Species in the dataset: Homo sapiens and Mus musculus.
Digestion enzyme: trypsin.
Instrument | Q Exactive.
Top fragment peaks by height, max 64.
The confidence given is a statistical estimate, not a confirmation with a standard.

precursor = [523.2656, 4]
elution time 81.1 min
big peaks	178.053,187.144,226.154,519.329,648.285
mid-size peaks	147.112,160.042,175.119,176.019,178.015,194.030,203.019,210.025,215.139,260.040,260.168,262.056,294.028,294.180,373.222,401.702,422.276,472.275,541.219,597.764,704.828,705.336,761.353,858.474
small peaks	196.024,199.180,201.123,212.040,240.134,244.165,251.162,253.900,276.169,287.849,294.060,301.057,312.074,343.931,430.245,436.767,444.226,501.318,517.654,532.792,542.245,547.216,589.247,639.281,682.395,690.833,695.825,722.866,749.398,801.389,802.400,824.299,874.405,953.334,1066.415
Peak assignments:
* 147.112 = y1 +K
* 294.180 = y2 +F
* 422.276 = y3 +K
* 519.329 = y4 +P
* 260.168 = y4++
* 682.395 = y5 +Y
* 532.792 = y9++
* 722.866 = y12++ +DQH
* 874.405 = y15++ +EAC
* 215.139 = b2 +TL
* 472.275 = b4 +KE
* 761.353 = b7 +ACD
* 542.245 = b10++ +QHG
* 648.285 = b12++ +PD
* 704.828 = b13++ +L
* 276.169 = y2-H2O
* 501.318 = y4-H2O
* 639.281 = b12-H2O++
* 695.825 = b13-H2O++
* 187.144 = a2
* 226.154 = internal PK
* 373.222 = internal PKF
* 705.336 = b13++ M+1
What it could be:
  TLKEACDQHGPDLYPKFK (likely)
  TLKEACDQHGPDIYPKFK (unlikely)
Precursor neutral mass: 2089.033 Da